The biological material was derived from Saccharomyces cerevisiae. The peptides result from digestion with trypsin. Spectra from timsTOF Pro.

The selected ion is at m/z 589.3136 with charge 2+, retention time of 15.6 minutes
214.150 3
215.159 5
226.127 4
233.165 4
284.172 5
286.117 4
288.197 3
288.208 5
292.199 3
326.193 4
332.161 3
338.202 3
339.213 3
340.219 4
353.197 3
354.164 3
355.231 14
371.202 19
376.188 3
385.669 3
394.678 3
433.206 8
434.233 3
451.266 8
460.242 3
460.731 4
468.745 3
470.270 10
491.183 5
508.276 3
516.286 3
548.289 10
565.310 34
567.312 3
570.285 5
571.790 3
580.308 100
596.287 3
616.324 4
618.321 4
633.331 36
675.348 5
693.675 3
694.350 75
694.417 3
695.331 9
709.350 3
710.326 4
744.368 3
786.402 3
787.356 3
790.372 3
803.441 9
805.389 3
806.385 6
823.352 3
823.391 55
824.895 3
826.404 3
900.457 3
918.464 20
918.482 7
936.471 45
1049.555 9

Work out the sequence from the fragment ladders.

In neutral form, the 2+ precursor at m/z 589.3136 has a mass of 1176.613 Da.

y series, C-terminal residue first, counted from water plus a proton (19.018):
y2 288.208: +269.190 = a gap that could be L/I + R
y3 451.266: +163.058 = Y
y4 565.310: +114.044 = N
y5 694.350: +129.040 = E
y6 823.391: +129.041 = E
y7 936.471: +113.080 = L/I
y8 1049.555: +113.084 = L/I
Beyond the last y ion, up to the whole peptide (MH+): 128.06 = Q

Sequence with mass gaps: QLLEENY<269.190>. Leu and Ile weigh the same, so both are written L.

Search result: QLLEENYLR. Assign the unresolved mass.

LR accounts for the 269.190 gap (calc. 269.185).
The whole peptide comes to 1176.614 Da, against 1176.613 measured.

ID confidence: confident, 99%
Interpreted peaks:
| m/z | ion |
|---|---|
| 288.208 | y2 |
| 338.202 | b3-NH3 |
| 355.231 | b3 |
| 434.233 | y3-NH3 |
| 451.266 | y3 |
| 468.745 | y7++ |
| 516.286 | y8-H2O++ |
| 548.289 | y4-NH3 |
| 565.310 | y4 |
| 580.308 | p-H2O++ |
| 596.287 | b5-NH3 |
| 694.350 | y5 |
| 709.350 | b6-H2O |
| 710.326 | b6-NH3 |
| 805.389 | y6-H2O |
| 823.391 | y6 |
| 918.464 | y7-H2O |
| 936.471 | y7 |
| 1049.555 | y8 |